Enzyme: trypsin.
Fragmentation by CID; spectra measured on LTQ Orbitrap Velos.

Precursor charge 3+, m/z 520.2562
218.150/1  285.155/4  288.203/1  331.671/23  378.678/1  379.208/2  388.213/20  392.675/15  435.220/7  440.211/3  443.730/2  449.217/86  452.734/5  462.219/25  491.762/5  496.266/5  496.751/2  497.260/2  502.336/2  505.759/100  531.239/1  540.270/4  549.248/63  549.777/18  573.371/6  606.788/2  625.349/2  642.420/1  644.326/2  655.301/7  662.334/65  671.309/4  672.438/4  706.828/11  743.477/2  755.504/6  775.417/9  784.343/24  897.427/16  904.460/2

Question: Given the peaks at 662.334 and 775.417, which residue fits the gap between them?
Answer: Between the peaks lies a gap of 113.083, matching leucine or isoleucine (L/I), for which the residue mass is 113.084.

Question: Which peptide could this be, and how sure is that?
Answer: RYGFMEIISDEAK
Confidence: high
Alternative assignments: none

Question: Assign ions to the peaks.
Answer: y2+ 218.150; y6++ 331.671; y7-H2O++ 379.208; y7++ 388.213; b6++ 392.675; b7-H2O++ 440.211; y8-H2O++ 443.730; b7++ 449.217; y8++ 452.734; y4+ 462.219; b8-H2O++ 496.751; b8++ 505.759; y5-H2O+ 531.239; b9-H2O++ 540.270; y5+ 549.248; b10++ 606.788; y6-H2O+ 644.326; b5+ 655.301; y6+ 662.334; b11++ 671.309; b12++ 706.828; y7+ 775.417; b6+ 784.343; b7+ 897.427; y8+ 904.460

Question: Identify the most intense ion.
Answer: The m/z 505.759 peak is b8++, meaning the first 8 residues (RYGFMEII), charge 2+.

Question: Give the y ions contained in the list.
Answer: y2, y4, y5, y6, y7 and y8.

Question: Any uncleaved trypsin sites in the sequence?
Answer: missed=1; after R1.